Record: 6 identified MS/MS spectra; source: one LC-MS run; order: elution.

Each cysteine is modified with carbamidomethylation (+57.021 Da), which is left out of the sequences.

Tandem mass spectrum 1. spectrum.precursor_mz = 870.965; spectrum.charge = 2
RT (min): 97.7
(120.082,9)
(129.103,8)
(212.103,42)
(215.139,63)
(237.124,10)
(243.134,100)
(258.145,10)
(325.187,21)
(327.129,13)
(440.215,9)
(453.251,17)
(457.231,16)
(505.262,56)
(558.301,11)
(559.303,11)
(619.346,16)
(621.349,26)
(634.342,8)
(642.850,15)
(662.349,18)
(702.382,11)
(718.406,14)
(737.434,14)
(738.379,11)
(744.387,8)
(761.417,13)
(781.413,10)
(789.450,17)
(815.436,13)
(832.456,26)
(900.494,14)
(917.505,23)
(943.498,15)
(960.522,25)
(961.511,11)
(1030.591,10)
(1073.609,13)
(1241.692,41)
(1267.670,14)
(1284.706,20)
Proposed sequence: LEVDPNIQAVRTQ[Deamidated]EK
Reliability: very likely
Next best: LEVDPNIQAVR[Deamidated]TQEK, long shot
The peaks do not settle the modification site.
Peaks accounted for, taking the likeliest candidate:
y5: 662.349
y6: 761.417
y7: 832.456
y8: 960.522
y9: 1073.609
y11: 1284.706
y11^2: 642.850
b2: 243.134
b4: 457.231
b7: 781.413
y1-H2O: 129.103
y2-H2O: 258.145
y6-NH3: 744.387
y7-NH3: 815.436
y8-NH3: 943.498
y11-NH3: 1267.670
y11-NH3^2: 634.342
a2: 215.139
int PN: 212.103
int PNI: 325.187
int DPN: 327.129
int DPNI: 440.215

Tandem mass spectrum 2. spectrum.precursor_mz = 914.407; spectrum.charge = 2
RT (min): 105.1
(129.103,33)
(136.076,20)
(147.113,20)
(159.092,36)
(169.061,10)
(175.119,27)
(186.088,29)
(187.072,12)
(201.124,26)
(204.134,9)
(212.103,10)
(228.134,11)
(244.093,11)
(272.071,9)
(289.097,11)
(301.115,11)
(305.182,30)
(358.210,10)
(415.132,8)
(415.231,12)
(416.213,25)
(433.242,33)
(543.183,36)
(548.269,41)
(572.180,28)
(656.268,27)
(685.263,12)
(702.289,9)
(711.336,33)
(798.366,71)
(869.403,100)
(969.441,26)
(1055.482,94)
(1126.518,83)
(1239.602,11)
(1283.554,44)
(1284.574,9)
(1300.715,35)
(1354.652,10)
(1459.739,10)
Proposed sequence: QCGENLAWASYDQTGK
Reliability: near certain
Peaks accounted for:
y1: 147.113
y2: 204.134
y3: 305.182
y4: 433.242
y5: 548.269
y6: 711.336
y7: 798.366
y8: 869.403
y9: 1055.482
y10: 1126.518
y11: 1239.602
b2: 289.097
b6: 702.289
y1-H2O: 129.103
y4-H2O: 415.231
y4-NH3: 416.213
b2-NH3: 272.071
b5-NH3: 572.180
b6-NH3: 685.263
int GE-H2O: 169.061
int GE: 187.072
int NL: 228.134
int EN: 244.093
int GEN: 301.115
Imm-Y: 136.076
Imm-W: 159.092

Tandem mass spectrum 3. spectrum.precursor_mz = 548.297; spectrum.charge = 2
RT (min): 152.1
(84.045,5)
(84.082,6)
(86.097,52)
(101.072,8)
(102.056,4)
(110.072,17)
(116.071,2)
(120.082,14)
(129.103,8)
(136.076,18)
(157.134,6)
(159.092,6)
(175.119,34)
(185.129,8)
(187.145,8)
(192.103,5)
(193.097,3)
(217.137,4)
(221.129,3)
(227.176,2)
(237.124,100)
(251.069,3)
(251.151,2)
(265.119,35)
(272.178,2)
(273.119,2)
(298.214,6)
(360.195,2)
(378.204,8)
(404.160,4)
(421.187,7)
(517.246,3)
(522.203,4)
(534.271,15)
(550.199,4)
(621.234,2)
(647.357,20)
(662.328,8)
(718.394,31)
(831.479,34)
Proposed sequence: TYLAILMDR
Reliability: near certain
Peaks accounted for:
y1: 175.119
y3: 421.187
y4: 534.271
y5: 647.357
y6: 718.394
y7: 831.479
b2: 265.119
b3: 378.204
y2-NH3: 273.119
y3-NH3: 404.160
y4-NH3: 517.246
b3-H2O: 360.195
a2: 237.124
int LA-CO: 157.134
int LA: 185.129
int IL: 227.176
int LAI: 298.214
Imm-L/I: 86.097
Imm-Y: 136.076

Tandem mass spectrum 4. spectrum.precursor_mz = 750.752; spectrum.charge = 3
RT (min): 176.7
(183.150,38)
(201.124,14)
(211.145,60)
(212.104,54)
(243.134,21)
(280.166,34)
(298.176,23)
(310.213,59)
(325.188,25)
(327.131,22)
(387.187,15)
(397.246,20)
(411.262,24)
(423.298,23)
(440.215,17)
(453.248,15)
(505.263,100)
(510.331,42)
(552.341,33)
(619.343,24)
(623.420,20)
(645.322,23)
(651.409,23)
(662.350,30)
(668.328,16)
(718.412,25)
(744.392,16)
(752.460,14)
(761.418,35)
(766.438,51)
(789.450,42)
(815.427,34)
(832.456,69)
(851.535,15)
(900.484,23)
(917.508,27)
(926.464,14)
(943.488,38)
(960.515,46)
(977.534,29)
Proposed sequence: LSPLVLEVDPNIQAVR[Deamidated]TQEK
Reliability: near certain
Peaks accounted for:
y4: 505.263
y5: 662.350
y6: 761.418
y7: 832.456
y8: 960.515
b2: 201.124
b3: 298.176
b4: 411.262
b5: 510.331
b6: 623.420
b7: 752.460
b8: 851.535
y3-NH3: 387.187
y5-NH3: 645.322
y6-NH3: 744.392
y7-NH3: 815.427
y8-NH3: 943.488
b3-H2O: 280.166
int PL-CO: 183.150
int PL: 211.145
int PN: 212.104
int LE: 243.134
int PLV: 310.213
int PNI: 325.188
int DPN: 327.131
int SPLV: 397.246
int PLVL: 423.298
int DPNI: 440.215
int PNIQ: 453.248
int PLVLE: 552.341
int PLVLEV: 651.409

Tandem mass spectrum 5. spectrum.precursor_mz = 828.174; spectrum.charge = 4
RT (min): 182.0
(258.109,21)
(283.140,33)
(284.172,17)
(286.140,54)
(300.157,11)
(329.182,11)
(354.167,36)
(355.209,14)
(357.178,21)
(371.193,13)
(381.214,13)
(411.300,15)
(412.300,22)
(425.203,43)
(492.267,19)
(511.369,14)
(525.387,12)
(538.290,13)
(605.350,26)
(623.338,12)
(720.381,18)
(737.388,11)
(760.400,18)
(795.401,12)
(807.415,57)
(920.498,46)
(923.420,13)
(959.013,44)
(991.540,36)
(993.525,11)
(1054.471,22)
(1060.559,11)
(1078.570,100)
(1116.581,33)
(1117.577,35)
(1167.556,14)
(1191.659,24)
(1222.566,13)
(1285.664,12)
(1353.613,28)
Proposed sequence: GKKVADALTNAVAHVDDMPNALSALSDLHAHK
Reliability: very likely
Peaks accounted for:
y2: 284.172
y3: 355.209
y4: 492.267
y5: 605.350
y6: 720.381
y7: 807.415
y8: 920.498
y9: 991.540
y10: 1078.570
y11: 1191.659
y14^2: 737.388
b22^2: 1116.581
y10-H2O: 1060.559
y12-NH3^2: 623.338
int ADA: 258.109
int PNA: 283.140
int VAD: 286.140
int DAL: 300.157
int LTN: 329.182
int VADA: 357.178
int ADAL: 371.193

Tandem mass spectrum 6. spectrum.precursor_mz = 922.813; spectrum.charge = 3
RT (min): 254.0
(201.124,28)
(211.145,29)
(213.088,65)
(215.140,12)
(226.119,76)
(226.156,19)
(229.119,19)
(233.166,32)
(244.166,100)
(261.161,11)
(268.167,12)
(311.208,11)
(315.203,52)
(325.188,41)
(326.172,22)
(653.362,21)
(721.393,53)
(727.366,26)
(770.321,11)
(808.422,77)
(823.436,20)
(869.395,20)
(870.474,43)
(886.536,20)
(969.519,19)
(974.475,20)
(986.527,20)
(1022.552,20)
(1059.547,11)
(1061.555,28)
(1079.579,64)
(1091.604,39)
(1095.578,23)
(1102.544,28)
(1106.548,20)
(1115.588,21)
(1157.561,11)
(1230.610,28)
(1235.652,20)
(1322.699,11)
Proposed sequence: GAPIGSGLSDLFDLTSGVGTLSGSYVAPK
Reliability: very likely
Peaks accounted for:
y2: 244.166
y3: 315.203
y7: 721.393
y8: 808.422
y10: 1022.552
y11: 1079.579
y13: 1235.652
y14: 1322.699
b3: 226.119
b8: 653.362
b12: 1115.588
b13: 1230.610
y2-H2O: 226.156
y11-H2O: 1061.555
int LS: 201.124
int PI: 211.145
int LT: 215.140
int DL: 229.119
int LF-CO: 233.166
int LF: 261.161
int PIG: 268.167

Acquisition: Organism of origin: Homo sapiens. Experimental condition: material: colon mucosa biopsy; clinical group: rheumatoid arthritis, gastrointestinal healthy; method: label-free LC-MS/MS, Q Exactive Plus, positive DDA. Fragmentation by HCD.